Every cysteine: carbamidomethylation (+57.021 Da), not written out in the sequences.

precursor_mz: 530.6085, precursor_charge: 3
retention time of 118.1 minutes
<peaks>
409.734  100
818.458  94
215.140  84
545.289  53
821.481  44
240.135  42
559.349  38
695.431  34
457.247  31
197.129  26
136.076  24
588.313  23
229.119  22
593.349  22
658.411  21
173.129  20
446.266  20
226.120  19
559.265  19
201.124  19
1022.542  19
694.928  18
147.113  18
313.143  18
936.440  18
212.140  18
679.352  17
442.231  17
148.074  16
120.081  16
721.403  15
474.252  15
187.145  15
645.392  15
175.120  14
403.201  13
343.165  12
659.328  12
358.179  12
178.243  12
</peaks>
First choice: IDLNVVYNNPICR
Assignment confidence: highly likely, 90%
Modified residues: only the fixed ones | Calculated mass: 1588.8032 Da | Explained intensity: 15% | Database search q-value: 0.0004 | Protein match: phenylalanine--tRNA ligase (fars-1, Q9GYS8) | Residues the ladder does not order: I1-D2, L3-V6, Y7-N8, P10-C12
Peaks accounted for: 136.08 [imm. Y]; 175.12 [y1]; 201.12 [a2]; 229.12 [b2]; 545.29 [y4]; 659.33 [y5]; 936.44 [y7]

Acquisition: In terms of species, the sample is from Caenorhabditis elegans. Conditions of this sample: material: whole body; genotype: wild type; treatment: Escherichia coli OP50 (control); time: 12 h post L4 (young adult); medium: peptone-free medium plates. Enzyme used for proteolysis: trypsin. Instrument: Orbitrap Fusion Lumos (fragmentation by HCD).